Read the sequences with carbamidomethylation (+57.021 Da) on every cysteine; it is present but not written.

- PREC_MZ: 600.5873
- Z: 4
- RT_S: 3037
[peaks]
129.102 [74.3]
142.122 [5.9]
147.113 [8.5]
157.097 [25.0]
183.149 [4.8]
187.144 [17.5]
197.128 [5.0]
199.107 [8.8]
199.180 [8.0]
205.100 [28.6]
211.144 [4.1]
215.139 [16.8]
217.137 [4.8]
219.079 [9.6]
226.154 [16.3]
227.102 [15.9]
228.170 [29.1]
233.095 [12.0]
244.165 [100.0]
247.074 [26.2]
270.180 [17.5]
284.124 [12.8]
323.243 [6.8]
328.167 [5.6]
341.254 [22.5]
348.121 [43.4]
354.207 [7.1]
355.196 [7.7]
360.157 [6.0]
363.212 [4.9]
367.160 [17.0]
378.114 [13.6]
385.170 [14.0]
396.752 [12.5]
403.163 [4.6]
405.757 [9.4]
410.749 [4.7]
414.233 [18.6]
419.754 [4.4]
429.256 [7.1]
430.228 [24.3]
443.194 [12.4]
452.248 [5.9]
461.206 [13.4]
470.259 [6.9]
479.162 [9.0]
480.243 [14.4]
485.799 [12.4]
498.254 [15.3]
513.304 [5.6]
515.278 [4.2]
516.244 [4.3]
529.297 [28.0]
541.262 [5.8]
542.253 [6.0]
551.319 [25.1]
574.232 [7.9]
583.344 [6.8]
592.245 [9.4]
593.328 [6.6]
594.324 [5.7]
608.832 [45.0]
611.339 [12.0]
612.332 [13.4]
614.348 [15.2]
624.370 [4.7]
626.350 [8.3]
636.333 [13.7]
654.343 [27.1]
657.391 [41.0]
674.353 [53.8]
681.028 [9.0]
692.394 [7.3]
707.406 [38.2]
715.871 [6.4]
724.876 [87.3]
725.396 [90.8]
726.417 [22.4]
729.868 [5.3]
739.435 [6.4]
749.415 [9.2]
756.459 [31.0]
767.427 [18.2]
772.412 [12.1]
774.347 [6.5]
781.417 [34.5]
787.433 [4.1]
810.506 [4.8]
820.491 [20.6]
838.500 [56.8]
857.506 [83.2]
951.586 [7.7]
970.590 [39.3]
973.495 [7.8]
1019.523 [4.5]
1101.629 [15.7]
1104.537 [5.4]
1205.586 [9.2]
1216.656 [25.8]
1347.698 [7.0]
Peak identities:
- y1, 147.113
- y2, 244.165
- y4, 430.228
- y5, 529.297
- y6, 657.391
- y7, 756.459
- y8, 857.506
- y8++, 429.256
- y9, 970.590
- y9++, 485.799
- y10, 1101.629
- y10++, 551.319
- y11, 1216.656
- y11++, 608.832
- y12, 1347.698
- y12++, 674.353
- y13++, 724.876
- y14++, 781.417
- y21+++, 767.427
- b2, 228.170
- b3, 341.254
- b6, 624.370
- b7++, 363.212
- b8, 838.500
- b8++, 419.754
- b9, 951.586
- y1-H2O, 129.102
- y2-H2O, 226.154
- y3-H2O, 355.196
- y7-NH3, 739.435
- y13-H2O++, 715.871
- y14-H2O++, 772.412
- b2-NH3, 211.144
- b3-H2O, 323.243
- b7-H2O, 707.406
- b7-H2O++, 354.207
- b8-H2O, 820.491
- b8-H2O++, 410.749
- a8, 810.506
- int. VG, 157.097
- int. TI-CO, 187.144
- int. TI-H2O, 197.128
- int. PE-CO, 199.107
- int. TM-CO, 205.100
- int. TI, 215.139
- int. MD-CO, 219.079
- int. PE, 227.102
- int. TM, 233.095
- int. MD, 247.074
- int. PEG, 284.124
- int. TMD, 348.121
- int. DML, 360.157
- int. MDM, 378.114
- int. PEGT, 385.170
- int. KVGE, 414.233
- int. LTMD, 461.206
- int. TMDM, 479.162
- int. PEGTI, 498.254
- int. PEGTIL, 611.339
ID: VKIPEGTILTMDMLTVKVGEPK - 99%
Molecular formula: C107H187N25O32S2 | Calculated mass: 2398.3215 Da | Precursor error: -0.6 ppm | Matched intensity: 75% | Backbone bonds with an ion: 18 of 21 | Source protein: N-acetylneuraminate-9-phosphate synthase (NANS, Q9NR45) | Neutral mass: 2398.320 Da

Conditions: Organism: Homo sapiens. The protease used was trypsin. Fragmentation | HCD.